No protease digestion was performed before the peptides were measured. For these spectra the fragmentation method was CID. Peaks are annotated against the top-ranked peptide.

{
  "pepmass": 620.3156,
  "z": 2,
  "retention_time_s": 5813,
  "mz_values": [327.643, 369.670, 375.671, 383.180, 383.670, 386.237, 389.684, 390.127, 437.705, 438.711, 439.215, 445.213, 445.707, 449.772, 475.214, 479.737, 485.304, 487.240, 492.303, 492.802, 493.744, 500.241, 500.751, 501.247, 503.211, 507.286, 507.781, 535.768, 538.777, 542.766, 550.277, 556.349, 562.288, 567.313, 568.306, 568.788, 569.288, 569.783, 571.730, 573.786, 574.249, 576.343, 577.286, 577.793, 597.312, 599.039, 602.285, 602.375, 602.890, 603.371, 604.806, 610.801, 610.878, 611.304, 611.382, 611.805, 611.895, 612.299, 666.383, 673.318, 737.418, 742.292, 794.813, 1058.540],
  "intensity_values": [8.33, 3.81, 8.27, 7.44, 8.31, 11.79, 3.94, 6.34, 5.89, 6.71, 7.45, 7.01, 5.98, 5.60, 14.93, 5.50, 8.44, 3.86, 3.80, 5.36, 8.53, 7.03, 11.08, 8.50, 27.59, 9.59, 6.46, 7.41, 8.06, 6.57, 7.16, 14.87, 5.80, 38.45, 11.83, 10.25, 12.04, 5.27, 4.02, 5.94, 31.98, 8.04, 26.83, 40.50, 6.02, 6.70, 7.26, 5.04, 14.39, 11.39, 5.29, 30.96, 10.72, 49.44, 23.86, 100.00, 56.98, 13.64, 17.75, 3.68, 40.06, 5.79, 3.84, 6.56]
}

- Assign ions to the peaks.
  611.805 → prec-NH3²⁺
611.304 → prec-H2O²⁺
737.418 → y6
567.313 → y4
574.249 → b5
503.211 → b4
666.383 → y5
475.214 → a4
386.237 → KEK internal
507.286 → y8²⁺
485.304 → VKEK internal
439.215 → y3
1058.540 → b9
390.127 → b3
673.318 → b6

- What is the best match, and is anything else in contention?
  (pyro)-QDYIAVKEKY, near certain, 99%

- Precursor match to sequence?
  The expected m/z is 620.3164, making the error -1.3 ppm.